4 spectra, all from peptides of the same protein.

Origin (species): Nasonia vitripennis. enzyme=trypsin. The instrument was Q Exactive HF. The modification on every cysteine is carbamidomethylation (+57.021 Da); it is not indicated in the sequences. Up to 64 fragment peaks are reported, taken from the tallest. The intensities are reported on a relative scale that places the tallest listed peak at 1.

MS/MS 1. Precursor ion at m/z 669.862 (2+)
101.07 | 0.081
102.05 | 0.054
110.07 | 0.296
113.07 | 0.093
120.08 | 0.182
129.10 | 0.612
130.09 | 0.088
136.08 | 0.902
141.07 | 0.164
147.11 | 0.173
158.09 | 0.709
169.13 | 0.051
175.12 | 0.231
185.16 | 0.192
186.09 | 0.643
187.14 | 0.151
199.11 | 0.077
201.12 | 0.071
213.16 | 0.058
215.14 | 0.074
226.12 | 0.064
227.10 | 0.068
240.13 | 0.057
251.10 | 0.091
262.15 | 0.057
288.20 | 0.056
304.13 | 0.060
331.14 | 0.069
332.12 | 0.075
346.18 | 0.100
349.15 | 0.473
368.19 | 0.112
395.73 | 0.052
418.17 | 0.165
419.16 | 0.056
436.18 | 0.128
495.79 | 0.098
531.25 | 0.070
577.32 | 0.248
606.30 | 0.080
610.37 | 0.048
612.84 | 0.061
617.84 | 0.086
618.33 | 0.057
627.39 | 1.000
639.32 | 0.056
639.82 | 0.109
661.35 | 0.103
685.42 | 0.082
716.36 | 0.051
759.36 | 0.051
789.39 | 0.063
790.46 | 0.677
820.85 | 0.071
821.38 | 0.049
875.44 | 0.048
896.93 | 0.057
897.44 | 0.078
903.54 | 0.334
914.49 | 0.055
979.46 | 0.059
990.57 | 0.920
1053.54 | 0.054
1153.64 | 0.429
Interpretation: NAYSLYPNKLR
How sure: 99%
Peak assignments:
101.07 | 0.081 [?]
102.05 | 0.054 [?]
110.07 | 0.296 [?]
113.07 | 0.093 [?]
120.08 | 0.182 [?]
129.10 | 0.612 [?]
130.09 | 0.088 [?]
136.08 | 0.902 [imm(Y)]
141.07 | 0.164 [?]
147.11 | 0.173 [?]
158.09 | 0.709 [a2+]
169.13 | 0.051 [?]
175.12 | 0.231 [y1+]
185.16 | 0.192 [?]
186.09 | 0.643 [b2+]
187.14 | 0.151 [?]
199.11 | 0.077 [?]
201.12 | 0.071 [int(SL)]
213.16 | 0.058 [?]
215.14 | 0.074 [?]
226.12 | 0.064 [?]
227.10 | 0.068 [?]
240.13 | 0.057 [?]
251.10 | 0.091 [int(YS)]
262.15 | 0.057 [?]
288.20 | 0.056 [y2+]
304.13 | 0.060 [?]
331.14 | 0.069 [b3-H2O+]
332.12 | 0.075 [b3-NH3+]
346.18 | 0.100 [?]
349.15 | 0.473 [b3+]
368.19 | 0.112 [?]
395.73 | 0.052 [y6++]
418.17 | 0.165 [b4-H2O+]
419.16 | 0.056 [b4-NH3+]
436.18 | 0.128 [b4+]
495.79 | 0.098 [y8++]
531.25 | 0.070 [b5-H2O+]
577.32 | 0.248 [y9++]
606.30 | 0.080 [?]
610.37 | 0.048 [y5-NH3+]
612.84 | 0.061 [y10++]
617.84 | 0.086 [?]
618.33 | 0.057 [?]
627.39 | 1.000 [y5+]
639.32 | 0.056 [?]
639.82 | 0.109 [?]
661.35 | 0.103 [precursor-NH3++]
685.42 | 0.082 [?]
716.36 | 0.051 [?]
759.36 | 0.051 [?]
789.39 | 0.063 [?]
790.46 | 0.677 [y6+]
820.85 | 0.071 [?]
821.38 | 0.049 [?]
875.44 | 0.048 [?]
896.93 | 0.057 [?]
897.44 | 0.078 [?]
903.54 | 0.334 [y7+]
914.49 | 0.055 [?]
979.46 | 0.059 [?]
990.57 | 0.920 [y8+]
1053.54 | 0.054 [?]
1153.64 | 0.429 [y9+]

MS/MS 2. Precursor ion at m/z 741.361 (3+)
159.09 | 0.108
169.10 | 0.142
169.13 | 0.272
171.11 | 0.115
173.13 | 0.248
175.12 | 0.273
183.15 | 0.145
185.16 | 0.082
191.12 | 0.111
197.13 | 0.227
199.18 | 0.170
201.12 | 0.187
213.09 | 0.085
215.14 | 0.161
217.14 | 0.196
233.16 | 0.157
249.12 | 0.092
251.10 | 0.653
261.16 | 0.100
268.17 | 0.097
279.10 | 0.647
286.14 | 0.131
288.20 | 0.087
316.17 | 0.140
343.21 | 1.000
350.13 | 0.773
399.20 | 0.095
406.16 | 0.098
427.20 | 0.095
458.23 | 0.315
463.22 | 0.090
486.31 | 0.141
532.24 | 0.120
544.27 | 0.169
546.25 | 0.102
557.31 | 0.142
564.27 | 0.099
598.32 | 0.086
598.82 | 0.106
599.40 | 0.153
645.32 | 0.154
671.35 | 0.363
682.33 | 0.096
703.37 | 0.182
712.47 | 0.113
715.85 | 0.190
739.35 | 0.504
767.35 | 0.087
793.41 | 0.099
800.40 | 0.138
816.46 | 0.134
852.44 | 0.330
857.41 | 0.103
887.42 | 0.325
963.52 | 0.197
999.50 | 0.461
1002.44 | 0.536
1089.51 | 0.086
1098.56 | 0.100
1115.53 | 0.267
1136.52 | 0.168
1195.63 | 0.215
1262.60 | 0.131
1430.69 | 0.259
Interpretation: DYAITVEPAFLDSENVDPAR
How sure: 99%
Peak assignments:
159.09 | 0.108 [?]
169.10 | 0.142 [int(PA)]
169.13 | 0.272 [?]
171.11 | 0.115 [?]
173.13 | 0.248 [int(TV-CO)]
175.12 | 0.273 [y1+]
183.15 | 0.145 [?]
185.16 | 0.082 [?]
191.12 | 0.111 [?]
197.13 | 0.227 [int(IT-H2O)]
199.18 | 0.170 [?]
201.12 | 0.187 [int(TV)]
213.09 | 0.085 [int(DP)]
215.14 | 0.161 [int(IT)]
217.14 | 0.196 [?]
233.16 | 0.157 [int(FL-CO)]
249.12 | 0.092 [?]
251.10 | 0.653 [a2+]
261.16 | 0.100 [int(FL)]
268.17 | 0.097 [?]
279.10 | 0.647 [b2+]
286.14 | 0.131 [?]
288.20 | 0.087 [?]
316.17 | 0.140 [int(PAF)]
343.21 | 1.000 [y3+]
350.13 | 0.773 [b3+]
399.20 | 0.095 [?]
406.16 | 0.098 [?]
427.20 | 0.095 [?]
458.23 | 0.315 [y4+]
463.22 | 0.090 [b4+]
486.31 | 0.141 [?]
532.24 | 0.120 [?]
544.27 | 0.169 [int(PAFLD)]
546.25 | 0.102 [b5-H2O+]
557.31 | 0.142 [y5+]
564.27 | 0.099 [b5+]
598.32 | 0.086 [?]
598.82 | 0.106 [?]
599.40 | 0.153 [?]
645.32 | 0.154 [b6-H2O+]
671.35 | 0.363 [y6+]
682.33 | 0.096 [?]
703.37 | 0.182 [?]
712.47 | 0.113 [?]
715.85 | 0.190 [y13++]
739.35 | 0.504 [?]
767.35 | 0.087 [?]
793.41 | 0.099 [?]
800.40 | 0.138 [y7+]
816.46 | 0.134 [?]
852.44 | 0.330 [?]
857.41 | 0.103 [?]
887.42 | 0.325 [y8+]
963.52 | 0.197 [?]
999.50 | 0.461 [?]
1002.44 | 0.536 [y9+]
1089.51 | 0.086 [?]
1098.56 | 0.100 [?]
1115.53 | 0.267 [y10+]
1136.52 | 0.168 [?]
1195.63 | 0.215 [?]
1262.60 | 0.131 [y11+]
1430.69 | 0.259 [y13+]
Probably mixed in: VADPVFLGFCISR, charge 2, m/z 740.89; its peaks: b2+ 171.11, b3+ 286.14, y6+ 739.35, y7+ 852.44, y8+ 999.50, y10+ 1195.63

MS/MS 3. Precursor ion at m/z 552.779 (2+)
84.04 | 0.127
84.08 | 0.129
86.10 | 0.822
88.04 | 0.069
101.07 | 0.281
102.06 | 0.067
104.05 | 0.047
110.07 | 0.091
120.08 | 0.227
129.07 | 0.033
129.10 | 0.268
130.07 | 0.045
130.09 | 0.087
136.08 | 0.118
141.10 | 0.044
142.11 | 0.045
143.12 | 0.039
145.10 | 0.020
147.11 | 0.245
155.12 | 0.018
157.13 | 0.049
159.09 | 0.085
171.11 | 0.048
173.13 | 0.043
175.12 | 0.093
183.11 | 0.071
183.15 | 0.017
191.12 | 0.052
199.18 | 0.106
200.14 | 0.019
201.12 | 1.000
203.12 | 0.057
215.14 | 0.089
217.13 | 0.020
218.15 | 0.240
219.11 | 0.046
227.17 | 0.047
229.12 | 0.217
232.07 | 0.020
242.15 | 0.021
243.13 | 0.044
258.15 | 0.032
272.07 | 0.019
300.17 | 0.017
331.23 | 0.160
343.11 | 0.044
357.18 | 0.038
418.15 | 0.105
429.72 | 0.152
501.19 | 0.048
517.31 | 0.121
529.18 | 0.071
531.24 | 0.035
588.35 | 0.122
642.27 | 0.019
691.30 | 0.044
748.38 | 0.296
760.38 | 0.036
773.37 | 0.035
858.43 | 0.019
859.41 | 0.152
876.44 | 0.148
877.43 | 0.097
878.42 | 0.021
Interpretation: DLQCAWLAK
How sure: 99%
Peak assignments:
84.04 | 0.127 [imm(Q-NH3)]
84.08 | 0.129 [imm(K-NH3)]
86.10 | 0.822 [imm(L/I)]
88.04 | 0.069 [a1+]
101.07 | 0.281 [imm(Q)]
102.06 | 0.067 [?]
104.05 | 0.047 [?]
110.07 | 0.091 [?]
120.08 | 0.227 [?]
129.07 | 0.033 [?]
129.10 | 0.268 [y1-H2O+]
130.07 | 0.045 [?]
130.09 | 0.087 [y1-NH3+]
136.08 | 0.118 [?]
141.10 | 0.044 [?]
142.11 | 0.045 [?]
143.12 | 0.039 [?]
145.10 | 0.020 [?]
147.11 | 0.245 [y1+]
155.12 | 0.018 [?]
157.13 | 0.049 [?]
159.09 | 0.085 [imm(W)]
171.11 | 0.048 [?]
173.13 | 0.043 [?]
175.12 | 0.093 [?]
183.11 | 0.071 [?]
183.15 | 0.017 [?]
191.12 | 0.052 [?]
199.18 | 0.106 [?]
200.14 | 0.019 [y2-H2O+]
201.12 | 1.000 [a2+]
203.12 | 0.057 [?]
215.14 | 0.089 [?]
217.13 | 0.020 [?]
218.15 | 0.240 [y2+]
219.11 | 0.046 [?]
227.17 | 0.047 [?]
229.12 | 0.217 [b2+]
232.07 | 0.020 [int(CA)]
242.15 | 0.021 [int(LQ)]
243.13 | 0.044 [?]
258.15 | 0.032 [?]
272.07 | 0.019 [?]
300.17 | 0.017 [int(WL)]
331.23 | 0.160 [y3+]
343.11 | 0.044 [?]
357.18 | 0.038 [b3+]
418.15 | 0.105 [int(CAW)]
429.72 | 0.152 [?]
501.19 | 0.048 [?]
517.31 | 0.121 [y4+]
529.18 | 0.071 [?]
531.24 | 0.035 [int(CAWL)]
588.35 | 0.122 [y5+]
642.27 | 0.019 [?]
691.30 | 0.044 [?]
748.38 | 0.296 [y6+]
760.38 | 0.036 [?]
773.37 | 0.035 [?]
858.43 | 0.019 [?]
859.41 | 0.152 [y7-NH3+]
876.44 | 0.148 [y7+]
877.43 | 0.097 [?]
878.42 | 0.021 [?]

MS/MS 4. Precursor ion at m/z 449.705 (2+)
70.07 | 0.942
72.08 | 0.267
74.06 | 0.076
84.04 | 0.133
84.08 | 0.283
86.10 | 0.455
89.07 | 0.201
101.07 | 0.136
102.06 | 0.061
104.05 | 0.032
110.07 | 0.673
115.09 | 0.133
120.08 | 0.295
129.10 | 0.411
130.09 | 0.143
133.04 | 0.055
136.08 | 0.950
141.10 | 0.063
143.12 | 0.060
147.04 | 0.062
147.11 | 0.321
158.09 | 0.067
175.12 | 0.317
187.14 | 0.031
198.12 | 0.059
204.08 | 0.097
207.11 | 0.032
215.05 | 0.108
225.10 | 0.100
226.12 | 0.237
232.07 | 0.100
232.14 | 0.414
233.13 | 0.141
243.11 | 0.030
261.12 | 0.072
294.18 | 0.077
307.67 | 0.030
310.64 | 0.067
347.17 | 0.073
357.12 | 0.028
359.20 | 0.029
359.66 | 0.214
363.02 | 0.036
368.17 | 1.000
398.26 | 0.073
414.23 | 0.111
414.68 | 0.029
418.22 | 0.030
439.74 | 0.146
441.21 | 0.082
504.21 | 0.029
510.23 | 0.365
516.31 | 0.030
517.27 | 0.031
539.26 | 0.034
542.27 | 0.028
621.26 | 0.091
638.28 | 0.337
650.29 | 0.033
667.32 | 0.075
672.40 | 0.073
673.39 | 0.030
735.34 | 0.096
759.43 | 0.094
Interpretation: YPQYDGR
How sure: 99%
Peak assignments:
70.07 | 0.942 [imm(P)]
72.08 | 0.267 [?]
74.06 | 0.076 [?]
84.04 | 0.133 [imm(Q-NH3)]
84.08 | 0.283 [?]
86.10 | 0.455 [?]
89.07 | 0.201 [?]
101.07 | 0.136 [imm(Q)]
102.06 | 0.061 [?]
104.05 | 0.032 [?]
110.07 | 0.673 [?]
115.09 | 0.133 [?]
120.08 | 0.295 [?]
129.10 | 0.411 [?]
130.09 | 0.143 [?]
133.04 | 0.055 [?]
136.08 | 0.950 [imm(Y)]
141.10 | 0.063 [?]
143.12 | 0.060 [?]
147.04 | 0.062 [?]
147.11 | 0.321 [?]
158.09 | 0.067 [y1-NH3+]
175.12 | 0.317 [y1+]
187.14 | 0.031 [?]
198.12 | 0.059 [int(PQ-CO)]
204.08 | 0.097 [?]
207.11 | 0.032 [?]
215.05 | 0.108 [?]
225.10 | 0.100 [?]
226.12 | 0.237 [int(PQ)]
232.07 | 0.100 [?]
232.14 | 0.414 [y2+]
233.13 | 0.141 [a2+]
243.11 | 0.030 [b2-H2O+]
261.12 | 0.072 [b2+]
294.18 | 0.077 [?]
307.67 | 0.030 [?]
310.64 | 0.067 [y5-H2O++]
347.17 | 0.073 [y3+]
357.12 | 0.028 [?]
359.20 | 0.029 [?]
359.66 | 0.214 [y6-NH3++]
363.02 | 0.036 [?]
368.17 | 1.000 [y6++]
398.26 | 0.073 [?]
414.23 | 0.111 [?]
414.68 | 0.029 [?]
418.22 | 0.030 [?]
439.74 | 0.146 [?]
441.21 | 0.082 [?]
504.21 | 0.029 [int(PQYD)]
510.23 | 0.365 [y4+]
516.31 | 0.030 [?]
517.27 | 0.031 [?]
539.26 | 0.034 [?]
542.27 | 0.028 [?]
621.26 | 0.091 [y5-NH3+]
638.28 | 0.337 [y5+]
650.29 | 0.033 [?]
667.32 | 0.075 [?]
672.40 | 0.073 [?]
673.39 | 0.030 [?]
735.34 | 0.096 [y6+]
759.43 | 0.094 [?]

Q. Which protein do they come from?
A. Tripeptidyl-peptidase 2 (100122357, A0A7M7IQV3).

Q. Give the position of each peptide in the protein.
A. YPQYDGR (30-36), NAYSLYPNKLR (116-126), DYAITVEPAFLDSENVDPAR (552-571), DLQCAWLAK (1039-1047).

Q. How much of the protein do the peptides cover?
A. Out of 1272 residues, 47; that is 4%.